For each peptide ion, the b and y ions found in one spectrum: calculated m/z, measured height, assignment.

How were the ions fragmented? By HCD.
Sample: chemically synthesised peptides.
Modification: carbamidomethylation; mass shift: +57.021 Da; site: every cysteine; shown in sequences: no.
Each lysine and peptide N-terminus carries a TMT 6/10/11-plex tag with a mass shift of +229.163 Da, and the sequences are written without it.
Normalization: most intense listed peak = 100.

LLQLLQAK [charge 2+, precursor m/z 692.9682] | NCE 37
343.254 100 b1
376.276 45 y1
447.313 56 y2
456.338 63 b2
575.371 59 y3
584.397 93 b3
688.456 65 y4
697.481 67 b4
801.540 43 y5
810.565 47 b5
929.598 41 y6
938.624 38 b6
1009.661 19 b7
1042.682 51 y7

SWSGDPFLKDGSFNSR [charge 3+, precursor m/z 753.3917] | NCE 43
175.119 50 y1
262.151 14 y2
317.202 62 b1
376.194 6 y3
503.282 19 b2
523.262 5 y4
570.304 4 y8++
590.314 13 b3
610.294 5 y5
626.846 4 y9++
647.335 14 b4
667.316 100 y6
700.380 3 y10++
748.907 33 y11++
762.362 97 b5
782.343 12 y7
796.430 3 b10++
859.415 2 b6
878.447 2 y14++
1006.483 7 b7
1119.567 2 b8
1139.601 3 y8
1252.685 3 y9
1496.806 2 y11

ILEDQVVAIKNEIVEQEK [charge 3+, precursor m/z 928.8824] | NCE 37
343.254 44 b1
376.276 30 y1
456.338 20 b2
505.318 13 y2
585.381 16 b3
633.377 17 y3
700.408 38 b4
762.419 19 y4
784.495 12 b10++
787.961 10 y9++
828.466 22 b5
841.516 8 b11++
844.503 7 y10++
861.488 18 y5
880.022 12 y11++
906.038 20 b12++
927.535 19 b6
929.556 100 y12++
962.580 10 b13++
974.572 9 y6
979.090 3 y13++
1012.114 6 b14++
1026.603 13 b7
1043.120 11 y14++
1076.635 4 b15++
1097.640 11 b8
1100.633 5 y15++
1103.615 4 y7
1140.664 2 b16++
1165.154 5 y16++
1205.186 3 b17++
1210.724 5 b9
1217.657 9 y8
1221.696 9 y17++
1574.915 2 y9

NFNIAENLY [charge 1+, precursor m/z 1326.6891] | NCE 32
344.213 23 b1
491.282 24 b2
605.324 100 b3
718.409 65 b4
789.446 52 b5
918.488 51 b6
1032.531 54 b7
1145.615 21 b8

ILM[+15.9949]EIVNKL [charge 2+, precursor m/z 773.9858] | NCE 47
343.254 100 b1
456.338 41 b2
489.360 22 y2
603.403 32 y3
702.471 26 y4
732.416 9 b4
815.555 11 y5
944.598 8 y6